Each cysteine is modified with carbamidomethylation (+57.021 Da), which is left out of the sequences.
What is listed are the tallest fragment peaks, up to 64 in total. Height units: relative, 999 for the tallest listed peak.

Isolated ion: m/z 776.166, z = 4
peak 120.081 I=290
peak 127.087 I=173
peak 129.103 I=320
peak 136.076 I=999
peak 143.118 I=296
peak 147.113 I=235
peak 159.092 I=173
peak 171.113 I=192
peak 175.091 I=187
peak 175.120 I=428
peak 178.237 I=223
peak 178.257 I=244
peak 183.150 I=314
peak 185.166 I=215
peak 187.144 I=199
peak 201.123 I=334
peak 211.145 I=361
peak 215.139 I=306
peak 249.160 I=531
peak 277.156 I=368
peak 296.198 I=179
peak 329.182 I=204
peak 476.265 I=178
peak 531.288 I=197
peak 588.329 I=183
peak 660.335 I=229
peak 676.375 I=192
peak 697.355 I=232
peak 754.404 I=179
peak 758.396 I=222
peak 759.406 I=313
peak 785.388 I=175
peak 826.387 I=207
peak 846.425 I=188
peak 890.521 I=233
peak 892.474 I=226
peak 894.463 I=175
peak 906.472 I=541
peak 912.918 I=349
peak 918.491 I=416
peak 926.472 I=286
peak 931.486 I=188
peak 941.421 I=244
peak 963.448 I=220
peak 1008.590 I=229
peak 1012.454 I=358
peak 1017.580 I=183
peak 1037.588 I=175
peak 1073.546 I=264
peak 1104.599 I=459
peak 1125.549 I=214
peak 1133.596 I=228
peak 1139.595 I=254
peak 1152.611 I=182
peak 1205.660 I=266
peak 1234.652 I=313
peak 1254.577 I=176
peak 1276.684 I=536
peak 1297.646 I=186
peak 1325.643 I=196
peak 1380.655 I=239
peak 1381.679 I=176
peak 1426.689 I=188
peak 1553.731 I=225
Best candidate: VTINPGNKPLVMANLIESHFSSLYGPFR [highly likely, 90%]
Modifications: none | Calculated mass: 3100.6168 Da | Matched intensity: 23% | Bond coverage: 8 of 27 | Order taken from the database: V1-T2, I3-K8, P9-I16, S18-H19, S21-Y24, G25-F27
Interpreted peaks:
imm(F): 120.081
imm(Y): 136.076
y1: 175.120
b2: 201.123
b3-18: 296.198
internal-TIN: 329.182
y4: 476.265
y8: 926.472
b10-17: 1017.580
y9: 1073.546
y20(2+): 1139.595
y11: 1297.646
y12: 1426.689

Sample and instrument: Species of origin: Moorella thermoacetica ATCC 39073. Proteolysis: trypsin. Fragment spectra were generated by HCD and measured on Orbitrap Fusion Lumos.